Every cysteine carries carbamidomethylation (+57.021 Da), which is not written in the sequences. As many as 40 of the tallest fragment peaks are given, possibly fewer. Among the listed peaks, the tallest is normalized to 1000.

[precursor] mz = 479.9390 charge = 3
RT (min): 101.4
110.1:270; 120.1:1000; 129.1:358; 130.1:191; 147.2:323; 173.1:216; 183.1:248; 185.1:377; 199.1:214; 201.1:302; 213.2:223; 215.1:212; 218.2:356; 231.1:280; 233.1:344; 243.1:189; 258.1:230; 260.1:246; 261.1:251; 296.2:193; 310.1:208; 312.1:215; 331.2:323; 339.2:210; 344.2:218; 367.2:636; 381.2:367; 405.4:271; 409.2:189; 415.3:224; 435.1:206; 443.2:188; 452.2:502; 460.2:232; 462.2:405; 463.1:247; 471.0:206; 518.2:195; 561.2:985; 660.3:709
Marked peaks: y(1) +K = 147.2, y(2) +A = 218.2, y(3) +I = 331.2, y(4) +E = 460.2, y(5) +T = 561.2, y(6) +V = 660.3, b(2) +LF = 261.1, b(5) +AEG = 518.2, y(1)-18 = 129.1, b(2)-18 = 243.1, a(2) = 233.1, b(4)^2 or y(4)^2 = 231.1, b(4)-18 or y(4)-17 = 443.2, immonium F = 120.1
Best match: LFAEGFLVTEIAK (0.99)
PTMs: none
Precursor error: +2.5 ppm
Share of listed intensity explained: 45%
Backbone bonds with an ion: 8 of 12
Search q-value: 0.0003
Order not shown by the fragments: L1-F2, A3-G5, F6-L7

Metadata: Biological source: Salmonella phage SPN3US. Conditions of this sample: material: cells; medium: M9CA medium with glucose. Digestion of the proteins employed trypsin. The instrument in this experiment was Orbitrap Fusion Lumos. The fragment scans are low resolution (about ±0.5 m/z).